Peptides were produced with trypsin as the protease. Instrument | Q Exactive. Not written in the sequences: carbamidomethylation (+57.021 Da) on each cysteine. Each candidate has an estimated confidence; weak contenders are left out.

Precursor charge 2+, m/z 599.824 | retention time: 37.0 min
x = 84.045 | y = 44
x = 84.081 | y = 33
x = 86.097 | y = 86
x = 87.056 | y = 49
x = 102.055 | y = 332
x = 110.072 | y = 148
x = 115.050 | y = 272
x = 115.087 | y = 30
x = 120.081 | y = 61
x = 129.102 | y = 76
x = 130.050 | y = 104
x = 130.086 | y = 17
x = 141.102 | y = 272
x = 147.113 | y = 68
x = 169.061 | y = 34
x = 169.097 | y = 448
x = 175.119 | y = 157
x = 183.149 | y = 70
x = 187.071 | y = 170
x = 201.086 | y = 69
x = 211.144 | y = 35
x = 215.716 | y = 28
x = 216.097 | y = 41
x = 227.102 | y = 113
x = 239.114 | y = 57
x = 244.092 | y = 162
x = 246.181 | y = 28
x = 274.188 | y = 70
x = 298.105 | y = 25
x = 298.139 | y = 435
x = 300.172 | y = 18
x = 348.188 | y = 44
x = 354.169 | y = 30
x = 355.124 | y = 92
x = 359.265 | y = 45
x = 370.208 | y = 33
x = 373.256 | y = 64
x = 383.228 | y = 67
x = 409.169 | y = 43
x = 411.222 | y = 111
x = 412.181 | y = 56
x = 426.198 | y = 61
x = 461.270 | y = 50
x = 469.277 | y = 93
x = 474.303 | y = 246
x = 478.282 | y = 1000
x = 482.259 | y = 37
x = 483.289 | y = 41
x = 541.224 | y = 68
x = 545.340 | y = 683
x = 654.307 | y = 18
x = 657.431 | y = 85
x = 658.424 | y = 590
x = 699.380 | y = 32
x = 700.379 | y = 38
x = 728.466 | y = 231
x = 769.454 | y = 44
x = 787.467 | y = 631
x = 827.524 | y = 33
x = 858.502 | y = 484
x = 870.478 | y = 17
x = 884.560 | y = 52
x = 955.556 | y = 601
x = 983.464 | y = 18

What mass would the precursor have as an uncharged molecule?
Evaluating 2 × (m/z − 1.00728) gives 1197.633 Da.

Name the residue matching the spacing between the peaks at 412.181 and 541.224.
Spacing 129.043 -> glutamate (E), residue mass 129.043.

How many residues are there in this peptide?
Length: 12 residues.

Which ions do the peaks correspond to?
| m/z | ion |
|---|---|
| 84.045 | immonium E-H2O |
| 86.097 | immonium L/I |
| 87.056 | a2 |
| 102.055 | immonium E |
| 115.050 | b2 |
| 141.102 | internal PA-CO |
| 169.061 | internal GE-H2O |
| 169.097 | internal PA |
| 175.119 | y1 |
| 187.071 | internal GE |
| 201.086 | internal AE |
| 216.097 | a3 |
| 227.102 | internal EP |
| 244.092 | b3 |
| 274.188 | y2 |
| 298.139 | internal EPA |
| 373.256 | y3 |
| 411.222 | internal PAEI |
| 412.181 | b5 |
| 469.277 | y9-H2O 2+ |
| 474.303 | y4 |
| 478.282 | y9 2+ |
| 482.259 | internal PAEIA |
| 541.224 | b6 |
| 545.340 | y5 |
| 654.307 | b7 |
| 658.424 | y6 |
| 769.454 | y7-H2O |
| 787.467 | y7 |
| 858.502 | y8 |
| 955.556 | y9 |

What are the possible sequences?
GGEPAEIATVVR 99%